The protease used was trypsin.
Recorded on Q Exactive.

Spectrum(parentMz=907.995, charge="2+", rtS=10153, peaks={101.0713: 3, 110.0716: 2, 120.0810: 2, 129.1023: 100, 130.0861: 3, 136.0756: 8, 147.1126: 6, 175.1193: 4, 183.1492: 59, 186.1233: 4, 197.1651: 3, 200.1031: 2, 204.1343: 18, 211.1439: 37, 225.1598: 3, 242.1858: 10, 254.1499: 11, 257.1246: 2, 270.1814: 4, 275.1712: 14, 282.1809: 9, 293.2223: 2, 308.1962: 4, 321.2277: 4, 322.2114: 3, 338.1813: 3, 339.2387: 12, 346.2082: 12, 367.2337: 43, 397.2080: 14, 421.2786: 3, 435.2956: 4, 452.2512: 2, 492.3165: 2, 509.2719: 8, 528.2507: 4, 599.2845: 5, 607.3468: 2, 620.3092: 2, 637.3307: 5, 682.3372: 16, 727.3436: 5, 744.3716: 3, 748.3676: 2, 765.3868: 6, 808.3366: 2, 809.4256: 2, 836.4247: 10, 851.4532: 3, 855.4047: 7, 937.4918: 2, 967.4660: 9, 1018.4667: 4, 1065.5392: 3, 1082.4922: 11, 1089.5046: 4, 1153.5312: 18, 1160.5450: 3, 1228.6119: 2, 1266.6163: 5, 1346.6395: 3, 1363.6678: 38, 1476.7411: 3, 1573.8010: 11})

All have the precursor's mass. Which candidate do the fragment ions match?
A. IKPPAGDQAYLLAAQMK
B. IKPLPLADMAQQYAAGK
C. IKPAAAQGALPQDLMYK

Option B. Matched ions (b and y): 6 for A, 19 for B and 6 for C.

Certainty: confident, 99%
Annotated peaks: imm(Q) (101.0713), y1-H2O (129.1023), y1-NH3 (130.0861), imm(Y) (136.0756), y1 (147.1126), internal PL-CO (183.1492), y2-H2O (186.1233), internal AQ (200.1031), y2 (204.1343), internal PL (211.1439), b2-NH3 (225.1598), b2 (242.1858), internal QQ (257.1246), y3 (275.1712), internal PLA (282.1809), internal PLP (308.1962), b3-H2O (321.2277), b3-NH3 (322.2114), b3 (339.2387), y4 (346.2082), internal PLAD (397.2080), internal PLPL (421.2786), b4-NH3 (435.2956), internal PLPLA (492.3165), y5 (509.2719), internal PLADM (528.2507), internal PLADMA (599.2845), internal PLPLAD (607.3468), y6-NH3 (620.3092), y6 (637.3307), y13^2 (682.3372), y7-NH3 (748.3676), y7 (765.3868), y8 (836.4247), y16^2 (851.4532), y9 (967.4660), y10 (1082.4922), y11 (1153.5312), y12 (1266.6163), y13-NH3 (1346.6395), y13 (1363.6678), y14 (1476.7411), y15 (1573.8010)